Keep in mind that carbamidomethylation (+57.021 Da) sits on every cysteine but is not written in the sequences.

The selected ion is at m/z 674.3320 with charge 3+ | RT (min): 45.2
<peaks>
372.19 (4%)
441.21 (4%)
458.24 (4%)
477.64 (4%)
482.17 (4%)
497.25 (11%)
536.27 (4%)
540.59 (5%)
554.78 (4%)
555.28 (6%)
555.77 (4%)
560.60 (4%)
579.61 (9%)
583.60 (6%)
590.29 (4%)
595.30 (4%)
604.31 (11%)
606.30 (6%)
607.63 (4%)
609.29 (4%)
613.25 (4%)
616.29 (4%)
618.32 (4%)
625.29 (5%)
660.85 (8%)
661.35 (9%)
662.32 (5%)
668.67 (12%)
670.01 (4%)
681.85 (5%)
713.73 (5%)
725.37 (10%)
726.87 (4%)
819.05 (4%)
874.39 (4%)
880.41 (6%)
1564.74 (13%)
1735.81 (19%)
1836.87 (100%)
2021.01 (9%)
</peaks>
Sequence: ALTGNDEIVDIHHAGTAMR, probability 99%
Modifications: none | Monoisotopic mass: 2019.9796 Da | Error: -2.7 ppm | Bonds covered: 10 of 18 | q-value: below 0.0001 | Protein match: 3-phosphoshikimate 1-carboxyvinyltransferase (aroA, A0A1M5T8M1) | Location: 57-75 | Organism: Flavobacterium johnsoniae | Measured neutral mass: 2019.974 Da | Residues the ladder does not order: A1-L2, G4-D6, A14-R19
Peak annotations:
372.19 → y7++
497.25 → y9++
554.78 → y10++
595.30 → y11-H2O++
604.31 → y11++
606.30 → y6
660.85 → y12++
661.35 → y12++ 13C
668.67 → p-NH3+++
725.37 → y13++
880.41 → y8
1735.81 → y16
1836.87 → y17

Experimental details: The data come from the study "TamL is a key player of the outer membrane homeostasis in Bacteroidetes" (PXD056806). Sample species: Flavobacterium johnsoniae. Sample conditions: medium: CYE medium. The digesting enzyme was trypsin. Run on timsTOF Pro.